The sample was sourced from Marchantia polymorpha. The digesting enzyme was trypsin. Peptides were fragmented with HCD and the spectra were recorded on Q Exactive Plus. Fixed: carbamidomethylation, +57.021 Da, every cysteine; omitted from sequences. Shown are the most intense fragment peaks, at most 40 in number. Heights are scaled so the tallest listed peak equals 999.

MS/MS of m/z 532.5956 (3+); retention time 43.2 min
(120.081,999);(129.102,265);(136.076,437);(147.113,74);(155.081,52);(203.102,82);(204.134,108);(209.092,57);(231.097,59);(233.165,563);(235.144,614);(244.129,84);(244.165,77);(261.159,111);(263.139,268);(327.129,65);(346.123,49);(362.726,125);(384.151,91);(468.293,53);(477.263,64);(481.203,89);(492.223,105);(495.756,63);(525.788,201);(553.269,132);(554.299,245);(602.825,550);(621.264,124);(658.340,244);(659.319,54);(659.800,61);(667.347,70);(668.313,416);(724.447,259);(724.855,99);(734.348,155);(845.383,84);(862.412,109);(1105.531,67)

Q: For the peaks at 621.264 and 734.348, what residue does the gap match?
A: That is a gap of 113.084, so it matches leucine or isoleucine (L/I) (residue mass 113.084).

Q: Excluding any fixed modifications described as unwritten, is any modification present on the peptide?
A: No modification to report.

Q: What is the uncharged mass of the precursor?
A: The neutral mass is 1594.765 Da, from (m/z − 1.00728) × 3.

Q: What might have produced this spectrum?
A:
- FLTEDKQLECQGK (very strong)

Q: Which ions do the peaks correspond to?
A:
immonium F	120.081
y1-H2O+	129.102
y1+	147.113
int. TE-CO	203.102
y2+	204.134
int. TE	231.097
a2+	233.165
int. DK	244.129
b2+	261.159
int. TED	346.123
y4+	492.223
y8++	495.756
y9++	553.269
y5+	621.264
y11-NH3++	659.800
y11++	668.313
y12++	724.855
y6+	734.348
y7-NH3+	845.383
y7+	862.412
y9+	1105.531

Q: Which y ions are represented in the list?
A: y1, y2, y4, y5, y6, y7, y8, y9, y11 and y12.